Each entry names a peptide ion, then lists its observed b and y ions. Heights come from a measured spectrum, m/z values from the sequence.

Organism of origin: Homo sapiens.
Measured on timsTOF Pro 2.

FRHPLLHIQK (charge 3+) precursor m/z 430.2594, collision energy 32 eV
901.516 <0.08> (b7)
764.457 <0.54> (b6)
651.373 <0.68> (b5)
638.398 <0.85> (y5)
538.288 <0.40> (b4)
441.236 <1.00> (b3)
388.255 <0.56> (y3)
304.177 <0.44> (b2)
275.171 <0.74> (y2)

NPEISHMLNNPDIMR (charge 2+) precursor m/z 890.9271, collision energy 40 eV
1440.709 <0.44> (y12)
1240.593 <0.62> (y10)
1150.531 <0.27> (b10)
1103.534 <0.32> (y9)
972.493 <0.57> (y8)
922.445 <0.89> (b8)
859.409 <0.49> (y7)
809.361 <0.32> (b7)
745.366 <0.58> (y6)
631.323 <0.99> (y5)
541.262 <0.92> (b5)
454.230 <0.43> (b4)
419.243 <0.37> (y3)
341.146 <0.49> (b3)
306.159 <1.00> (y2)

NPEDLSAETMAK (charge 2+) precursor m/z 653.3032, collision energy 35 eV
1094.503 <0.86> (y10)
965.461 <0.50> (y9)
957.416 <0.64> (b9)
850.434 <0.41> (y8)
737.350 <0.80> (y7)
656.289 <0.51> (b6)
650.318 <0.79> (y6)
579.281 <0.31> (y5)
456.173 <0.69> (b4)
450.238 <0.73> (y4)
349.190 <0.67> (y3)
341.146 <0.65> (b3)
218.150 <1.00> (y2)

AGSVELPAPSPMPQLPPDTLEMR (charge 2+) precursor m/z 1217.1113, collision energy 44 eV
1475.756 <0.27> (b15)
1296.662 <0.58> (y11)
1071.550 <0.14> (y9)
958.466 <1.00> (y8)
909.468 <0.65> (b10)
725.383 <0.89> (b8)
557.293 <0.53> (b6)

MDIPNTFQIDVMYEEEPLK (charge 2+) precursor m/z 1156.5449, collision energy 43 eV
1640.788 <0.19> (y13)
1365.661 <0.38> (y11)
1252.577 <0.10> (y10)
1060.513 <0.07> (b9)
1038.481 <0.64> (y8)
947.429 <0.53> (b8)
907.441 <0.35> (y7)
819.371 <0.54> (b7)
672.302 <0.39> (b6)
360.159 <0.33> (b3)
247.075 <1.00> (b2)

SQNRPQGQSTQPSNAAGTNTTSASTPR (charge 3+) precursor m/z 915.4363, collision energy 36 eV
1510.699 <0.38> (b14)
1348.645 <0.19> (y14)
1237.069 <0.49> (b25^2+)
1234.602 <0.31> (y13)
1212.572 <0.23> (b11)
1163.565 <0.38> (y12)
1130.033 <0.42> (y23^2+)
1092.528 <0.50> (y11)
1084.513 <0.28> (b10)
1063.994 <0.55> (b21^2+)
1035.506 <0.09> (y10)
934.459 <0.12> (y9)
924.938 <0.27> (y19^2+)
896.433 <0.32> (b8)
830.898 <0.24> (y17^2+)
826.890 <0.60> (b16^2+)
820.416 <0.27> (y8)
766.869 <1.00> (y16^2+)
719.368 <0.42> (y7)
711.353 <0.23> (b6)
674.826 <0.50> (y14^2+)
618.321 <0.13> (y6)
606.789 <0.41> (b11^2+)
373.219 <0.44> (y3)
272.172 <0.72> (y2)

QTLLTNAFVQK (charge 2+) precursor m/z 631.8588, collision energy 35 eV
1033.604 <0.46> (y9)
920.520 <0.47> (y8)
807.436 <0.58> (y7)
706.388 <0.79> (y6)
592.345 <0.54> (y5)
557.329 <1.00> (b5)
521.308 <0.53> (y4)
374.240 <0.57> (y3)
275.171 <0.31> (y2)
230.114 <0.67> (b2)

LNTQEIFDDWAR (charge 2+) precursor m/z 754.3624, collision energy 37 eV
1394.634 <0.08> (y11)
1280.591 <0.25> (y10)
1262.569 <0.21> (b10)
1179.543 <0.19> (y9)
1051.484 <0.41> (y8)
961.463 <0.07> (b8)
922.442 <0.40> (y7)
846.436 <0.19> (b7)
809.358 <1.00> (y6)
699.367 <0.14> (b6)
662.289 <0.53> (y5)
586.283 <0.38> (b5)
547.262 <0.33> (y4)
457.241 <0.20> (b4)
432.235 <0.35> (y3)
329.182 <0.21> (b3)
228.134 <0.34> (b2)

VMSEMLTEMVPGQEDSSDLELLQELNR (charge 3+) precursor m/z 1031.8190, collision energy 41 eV
1242.669 <0.69> (y10)
1151.547 <0.70> (y20^2+)
1151.515 <0.90> (b10)
1127.642 <0.32> (y9)
1052.446 <0.22> (b9)
1021.505 <0.65> (y18^2+)
1014.558 <0.09> (y8)
971.971 <0.99> (y17^2+)
921.406 <0.71> (b8)
885.515 <0.49> (y7)
792.363 <0.56> (b7)
772.431 <0.73> (y6)
691.315 <0.69> (b6)
665.354 <0.93> (y11^2+)
659.347 <0.77> (y5)
578.231 <0.56> (b5)
531.289 <0.72> (y4)
402.246 <0.23> (y3)
289.162 <1.00> (y2)

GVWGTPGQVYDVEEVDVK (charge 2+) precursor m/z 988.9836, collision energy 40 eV
1577.769 <0.13> (y14)
1476.722 <0.41> (y13)
1379.669 <0.27> (y12)
1322.647 <0.46> (y11)
1259.605 <0.34> (b12)
1194.589 <0.95> (y10)
1095.521 <0.13> (y9)
1045.510 <0.24> (b10)
932.457 <0.53> (y8)
882.447 <0.58> (b9)
817.430 <0.67> (y7)
783.378 <0.60> (b8)
718.362 <1.00> (y6)
655.320 <0.36> (b7)
501.246 <0.82> (b5)
400.198 <0.72> (b4)
343.176 <0.20> (b3)